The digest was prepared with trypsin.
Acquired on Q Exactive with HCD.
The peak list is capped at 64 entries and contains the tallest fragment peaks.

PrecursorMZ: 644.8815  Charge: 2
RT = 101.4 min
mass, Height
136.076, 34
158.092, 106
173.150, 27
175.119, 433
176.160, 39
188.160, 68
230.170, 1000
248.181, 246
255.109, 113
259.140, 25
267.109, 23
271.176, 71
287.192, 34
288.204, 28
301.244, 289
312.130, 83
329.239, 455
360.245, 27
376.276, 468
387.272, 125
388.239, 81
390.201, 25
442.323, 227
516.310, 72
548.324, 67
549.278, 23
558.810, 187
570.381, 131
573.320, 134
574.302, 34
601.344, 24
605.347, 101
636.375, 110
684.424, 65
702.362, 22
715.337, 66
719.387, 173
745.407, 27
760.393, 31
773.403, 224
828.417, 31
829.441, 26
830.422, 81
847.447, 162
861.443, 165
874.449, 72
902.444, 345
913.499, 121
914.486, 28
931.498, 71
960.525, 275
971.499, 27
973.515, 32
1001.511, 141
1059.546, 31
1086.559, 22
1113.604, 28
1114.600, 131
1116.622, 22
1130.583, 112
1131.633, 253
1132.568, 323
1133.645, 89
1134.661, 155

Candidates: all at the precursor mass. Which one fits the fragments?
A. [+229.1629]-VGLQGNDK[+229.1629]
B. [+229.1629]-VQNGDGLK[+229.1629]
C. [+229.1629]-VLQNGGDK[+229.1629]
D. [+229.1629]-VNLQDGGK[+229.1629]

Chosen: C ([+229.1629]-VLQNGGDK[+229.1629]). Matches (b and y ions) = 6 for A, 4 for B, 11 for C and 6 for D.

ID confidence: fairly high, 90%
Peak identities:
* 376.276 = y1+ +K[+229.1629]
* 548.324 = y3+ +GD
* 605.347 = y4+ +G
* 719.387 = y5+ +N
* 847.447 = y6+ +Q
* 960.525 = y7+ +L
* 329.239 = b1+ +[+229.1629]-V
* 442.323 = b2+ +L
* 570.381 = b3+ +Q
* 684.424 = b4+ +N
* 913.499 = b7+ +GGD
* 702.362 = y5-NH3+
* 829.441 = y6-H2O+
* 830.422 = y6-NH3+
* 301.244 = a1+
* 636.375 = prec-NH3++
* 230.170 = tag ion
Looks chimeric with: [+229.1629]-GTQGAEEVLR/2 at m/z 644.86, with y1+ 175.119, y2+ 288.204, y3+ 387.272, b2+ 388.239, b4+ 573.320, b6+ 773.403, b7+ 902.444, b8+ 1001.511, b9+ 1114.600